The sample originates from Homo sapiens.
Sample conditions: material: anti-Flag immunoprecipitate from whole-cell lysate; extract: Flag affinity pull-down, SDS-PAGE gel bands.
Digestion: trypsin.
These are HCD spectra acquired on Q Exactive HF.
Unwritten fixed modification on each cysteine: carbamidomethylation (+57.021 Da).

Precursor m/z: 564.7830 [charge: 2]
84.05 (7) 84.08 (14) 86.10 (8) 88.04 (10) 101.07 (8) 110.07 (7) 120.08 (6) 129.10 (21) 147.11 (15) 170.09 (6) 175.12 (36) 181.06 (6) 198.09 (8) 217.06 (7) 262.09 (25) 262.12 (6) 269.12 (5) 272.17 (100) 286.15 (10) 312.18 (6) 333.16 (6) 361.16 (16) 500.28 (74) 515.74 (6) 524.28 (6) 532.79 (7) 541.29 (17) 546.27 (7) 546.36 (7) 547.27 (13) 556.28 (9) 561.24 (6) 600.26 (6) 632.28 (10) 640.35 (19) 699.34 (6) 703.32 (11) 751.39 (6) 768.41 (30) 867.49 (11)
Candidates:
  M(ox)NVQVTQHR, 99%
Theoretical neutral mass: 1127.5506 Da | Error: +0.8 ppm | Backbone bonds with an ion: 6 of 8 | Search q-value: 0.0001 | Source protein: Zinc finger protein 638 (ZNF638, Q14966) | Position in protein: 69-77 | Measured neutral mass: 1127.551 Da | Order taken from the database: M1-N2, T6-Q7
Identified fragments:
- Imm-Q-NH3, 84.05
- Imm-Q, 101.07
- Imm-H, 110.07
- y1, 175.12
- b2-CH4SO, 198.09
- b2, 262.09
- y2, 312.18
- a3, 333.16
- b3, 361.16
- parent-CH4SO 2+, 532.79
- y4, 541.29
- y5, 640.35
- y6-NH3, 751.39
- y6, 768.41
- y7, 867.49